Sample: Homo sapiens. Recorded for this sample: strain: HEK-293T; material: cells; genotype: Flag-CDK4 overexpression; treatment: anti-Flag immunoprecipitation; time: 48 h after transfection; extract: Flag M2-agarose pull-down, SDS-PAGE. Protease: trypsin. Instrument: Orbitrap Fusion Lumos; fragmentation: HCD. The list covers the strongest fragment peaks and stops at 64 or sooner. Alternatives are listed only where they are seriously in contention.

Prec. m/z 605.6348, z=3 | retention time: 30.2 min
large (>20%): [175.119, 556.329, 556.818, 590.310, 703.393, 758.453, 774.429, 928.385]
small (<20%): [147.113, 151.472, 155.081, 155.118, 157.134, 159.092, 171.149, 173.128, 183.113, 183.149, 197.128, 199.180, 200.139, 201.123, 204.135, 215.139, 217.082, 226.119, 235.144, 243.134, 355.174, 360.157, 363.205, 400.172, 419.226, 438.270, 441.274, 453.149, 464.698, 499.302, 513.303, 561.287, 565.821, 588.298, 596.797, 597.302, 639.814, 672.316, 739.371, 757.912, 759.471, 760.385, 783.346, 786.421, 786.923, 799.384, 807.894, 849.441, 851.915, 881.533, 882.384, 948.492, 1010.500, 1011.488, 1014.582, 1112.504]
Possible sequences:
  M[+15.9949]TVHEGQELALGC[+71.0371]LAR (0.35)
Observed mass: 1813.883 Da
Identified fragments: y1 = 175.119, b7++ = 400.172, b8++ = 464.698, y5 = 590.310, y6 = 703.393, y7 = 774.429, b8 = 928.385, b10 = 1112.504